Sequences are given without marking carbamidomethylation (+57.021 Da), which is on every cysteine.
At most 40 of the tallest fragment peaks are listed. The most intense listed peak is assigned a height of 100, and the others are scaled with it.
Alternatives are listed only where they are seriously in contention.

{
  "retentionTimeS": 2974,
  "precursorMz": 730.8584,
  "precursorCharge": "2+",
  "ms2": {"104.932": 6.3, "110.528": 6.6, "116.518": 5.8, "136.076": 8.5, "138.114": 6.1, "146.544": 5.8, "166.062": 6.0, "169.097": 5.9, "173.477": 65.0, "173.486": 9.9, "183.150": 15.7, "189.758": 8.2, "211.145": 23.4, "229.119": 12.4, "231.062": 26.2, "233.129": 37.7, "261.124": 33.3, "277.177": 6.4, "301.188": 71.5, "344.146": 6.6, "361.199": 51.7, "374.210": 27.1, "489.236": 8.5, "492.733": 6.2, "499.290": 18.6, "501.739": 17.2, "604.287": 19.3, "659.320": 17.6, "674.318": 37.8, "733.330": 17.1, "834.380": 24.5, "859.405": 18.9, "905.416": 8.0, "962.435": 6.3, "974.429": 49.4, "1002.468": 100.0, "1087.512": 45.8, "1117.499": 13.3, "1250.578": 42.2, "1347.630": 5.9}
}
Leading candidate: IPYIN(deam)EACPTPGK
Reliability: 99%
Modifications: deamidation on N5; Calculated monoisotopic mass: 1459.7017 Da; Precursor mass error: +0.4 ppm; Matched intensity: 53%; Protein match: sulfate adenylyltransferase (sat, Q72CI8); Order not fixed by the main ion series: E6-A7, P9-T10, P11-K13
Peaks accounted for: y3 301.188 | y5 499.290 | y6 659.320 | y8 859.405 | y9 974.429 | y10 1087.512 | y11 1250.578 | y12 1347.630 | y12 2+ 674.318 | b2 211.145 | b3 374.210 | b8 962.435 | a2 183.150 | IN(deam) internal 229.119 | PY-CO internal 233.129 | PY internal 261.124 | PYIN(deam) internal 489.236 | immonium Y 136.076

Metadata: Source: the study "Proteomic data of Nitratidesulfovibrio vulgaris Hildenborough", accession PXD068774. The sample material stems from Nitratidesulfovibrio vulgaris str. Hildenborough. The digesting enzyme was trypsin. Acquisition: HCD on Orbitrap Fusion.